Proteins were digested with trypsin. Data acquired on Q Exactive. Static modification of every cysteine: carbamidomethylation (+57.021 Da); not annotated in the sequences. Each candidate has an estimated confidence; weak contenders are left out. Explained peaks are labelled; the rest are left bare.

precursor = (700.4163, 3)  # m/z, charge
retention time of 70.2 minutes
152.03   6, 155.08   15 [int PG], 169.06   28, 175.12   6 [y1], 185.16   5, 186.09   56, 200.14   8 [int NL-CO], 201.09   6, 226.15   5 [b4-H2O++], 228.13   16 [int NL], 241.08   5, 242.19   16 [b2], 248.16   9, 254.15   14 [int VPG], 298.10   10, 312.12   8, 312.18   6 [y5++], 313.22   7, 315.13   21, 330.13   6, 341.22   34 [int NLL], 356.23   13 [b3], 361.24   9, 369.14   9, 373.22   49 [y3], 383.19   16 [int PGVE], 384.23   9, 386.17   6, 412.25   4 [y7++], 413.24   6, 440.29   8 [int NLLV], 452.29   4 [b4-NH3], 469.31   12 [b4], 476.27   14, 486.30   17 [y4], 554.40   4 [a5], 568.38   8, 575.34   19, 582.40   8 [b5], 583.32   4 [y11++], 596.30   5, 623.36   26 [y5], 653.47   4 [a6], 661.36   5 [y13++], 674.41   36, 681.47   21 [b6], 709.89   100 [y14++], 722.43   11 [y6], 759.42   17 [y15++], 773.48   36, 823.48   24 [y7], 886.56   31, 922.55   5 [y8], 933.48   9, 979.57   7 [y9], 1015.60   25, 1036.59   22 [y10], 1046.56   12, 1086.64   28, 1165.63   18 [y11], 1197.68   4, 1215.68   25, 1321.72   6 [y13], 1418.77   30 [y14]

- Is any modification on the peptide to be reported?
  Nope.

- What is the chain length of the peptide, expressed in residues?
  A total of 20 residues.

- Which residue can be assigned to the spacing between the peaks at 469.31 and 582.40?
  The step is 113.09; leucine or isoleucine (L/I) has residue mass 113.08 and matches it.

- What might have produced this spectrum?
  LKNLLVPGVEGGVTVHIPTR, probability 99%
Likely interfering peptide: GQEAELVVVDLTK (2+, m/z 700.88): 186.09 b2; 248.16 y2; 315.13 b3; 361.24 y3; 386.17 b4; 476.27 y4; 575.34 y5; 674.41 y6; 773.48 y7; 886.56 y8; 1015.60 y9; 1086.64 y10; 1215.68 y11